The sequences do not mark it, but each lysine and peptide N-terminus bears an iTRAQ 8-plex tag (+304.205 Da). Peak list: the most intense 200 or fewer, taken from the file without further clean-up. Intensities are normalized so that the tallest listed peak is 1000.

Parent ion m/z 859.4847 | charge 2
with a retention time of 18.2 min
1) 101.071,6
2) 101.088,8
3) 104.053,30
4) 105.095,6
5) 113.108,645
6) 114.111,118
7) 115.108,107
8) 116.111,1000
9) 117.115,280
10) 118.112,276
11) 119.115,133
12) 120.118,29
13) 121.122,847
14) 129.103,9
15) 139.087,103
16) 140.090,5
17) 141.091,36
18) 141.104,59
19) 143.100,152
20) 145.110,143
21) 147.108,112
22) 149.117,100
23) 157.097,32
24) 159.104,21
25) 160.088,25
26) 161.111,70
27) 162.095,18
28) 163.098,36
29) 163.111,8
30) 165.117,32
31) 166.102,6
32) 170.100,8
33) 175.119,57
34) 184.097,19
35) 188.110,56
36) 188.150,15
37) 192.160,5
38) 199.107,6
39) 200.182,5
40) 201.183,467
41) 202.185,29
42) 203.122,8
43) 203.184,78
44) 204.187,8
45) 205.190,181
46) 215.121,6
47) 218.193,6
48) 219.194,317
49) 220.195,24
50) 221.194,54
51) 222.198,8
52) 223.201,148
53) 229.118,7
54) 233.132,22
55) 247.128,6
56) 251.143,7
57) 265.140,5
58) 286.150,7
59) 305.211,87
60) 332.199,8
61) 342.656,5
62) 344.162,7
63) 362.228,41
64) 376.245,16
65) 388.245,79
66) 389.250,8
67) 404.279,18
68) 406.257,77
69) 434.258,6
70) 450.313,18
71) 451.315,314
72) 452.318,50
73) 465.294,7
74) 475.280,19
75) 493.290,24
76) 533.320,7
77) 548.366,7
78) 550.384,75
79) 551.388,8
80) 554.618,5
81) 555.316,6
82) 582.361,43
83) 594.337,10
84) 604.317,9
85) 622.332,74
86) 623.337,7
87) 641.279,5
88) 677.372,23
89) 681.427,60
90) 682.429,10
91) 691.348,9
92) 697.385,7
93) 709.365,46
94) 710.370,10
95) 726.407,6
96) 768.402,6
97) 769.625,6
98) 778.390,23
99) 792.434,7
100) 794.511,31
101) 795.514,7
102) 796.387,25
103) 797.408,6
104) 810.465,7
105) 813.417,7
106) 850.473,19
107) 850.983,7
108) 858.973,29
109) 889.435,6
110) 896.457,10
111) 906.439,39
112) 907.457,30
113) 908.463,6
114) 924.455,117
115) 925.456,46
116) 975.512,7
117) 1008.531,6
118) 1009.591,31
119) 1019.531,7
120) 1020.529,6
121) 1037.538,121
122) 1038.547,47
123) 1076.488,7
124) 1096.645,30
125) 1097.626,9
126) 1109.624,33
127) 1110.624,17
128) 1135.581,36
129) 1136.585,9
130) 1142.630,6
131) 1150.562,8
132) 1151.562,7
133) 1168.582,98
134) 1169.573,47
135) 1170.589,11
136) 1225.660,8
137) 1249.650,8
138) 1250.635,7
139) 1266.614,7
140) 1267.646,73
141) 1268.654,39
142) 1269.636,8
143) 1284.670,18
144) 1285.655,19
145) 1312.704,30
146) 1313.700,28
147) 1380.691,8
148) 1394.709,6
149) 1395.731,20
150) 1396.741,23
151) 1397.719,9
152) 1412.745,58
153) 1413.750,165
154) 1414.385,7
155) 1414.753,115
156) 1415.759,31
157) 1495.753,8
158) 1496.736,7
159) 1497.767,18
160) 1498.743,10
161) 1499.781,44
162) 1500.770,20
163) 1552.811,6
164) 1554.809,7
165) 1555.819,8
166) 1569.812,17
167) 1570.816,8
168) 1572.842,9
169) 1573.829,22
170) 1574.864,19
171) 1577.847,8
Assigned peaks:
m/z 101.07: immonium Q
m/z 104.05: immonium M
m/z 113.11: reporter ion
m/z 114.11: reporter ion
m/z 115.11: reporter ion
m/z 116.11: reporter ion
m/z 117.12: reporter ion
m/z 118.11: reporter ion
m/z 119.12: reporter ion
m/z 120.12: reporter ion
m/z 121.12: reporter ion
m/z 305.21: tag ion
m/z 406.26: b1
m/z 451.32: y1
m/z 452.32: y1 iso1
m/z 465.29: a2
m/z 475.28: b2-18
m/z 493.29: b2
m/z 550.38: y2
m/z 551.39: y2 iso1
m/z 594.34: a3
m/z 604.32: b3-18
m/z 622.33: b3
m/z 623.34: b3 iso1
m/z 681.43: y3
m/z 682.43: y3 iso1
m/z 691.35: b4-18
m/z 709.37: b4
m/z 710.37: b4 iso1
m/z 768.40: a5
m/z 778.39: b5-18
m/z 794.51: y4
m/z 795.51: y4 iso1
m/z 796.39: b5
m/z 850.47: p-18(2+)
m/z 896.46: a6
m/z 906.44: b6-18
m/z 924.46: b6
m/z 925.46: b6 iso1
m/z 1009.59: y6
m/z 1019.53: b7-18
m/z 1020.53: b7-18 iso1
m/z 1037.54: b7
m/z 1038.55: b7 iso1
m/z 1096.65: y7
m/z 1150.56: b8-18
m/z 1151.56: b8-18 iso1
m/z 1168.58: b8
m/z 1225.66: y8
m/z 1249.65: b9-18
m/z 1250.64: b9-17
m/z 1267.65: b9
m/z 1268.65: b9 iso1
m/z 1312.70: y9
m/z 1313.70: y9 iso1
Top candidate: TSESSQLMVK (confidence 99%)
Modifications: only the fixed ones | Molecular formula: C59[13C]14H128N18[15N]2O24S | Theoretical neutral mass: 1716.9541 Da | Share of listed intensity explained: 58% | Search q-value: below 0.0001 | From protein: Glutamate receptor (A0A3Q1H3Y7) | Protein's organism: Acanthochromis polyacanthus | Neutral mass: 1716.955 Da

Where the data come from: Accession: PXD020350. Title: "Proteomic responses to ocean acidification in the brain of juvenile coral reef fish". Biological source: Acanthochromis polyacanthus. Recorded for this sample: material: whole brain; time: juvenile, 5 weeks old; extract: protein, tryptic peptides, SCX fractionated; mixed channels: control and elevated CO2 (short-term, long-term, inter-generational) for sensitive and tolerant parental phenotypes. Cleaved with trypsin. The instrument in this experiment was Q Exactive HF.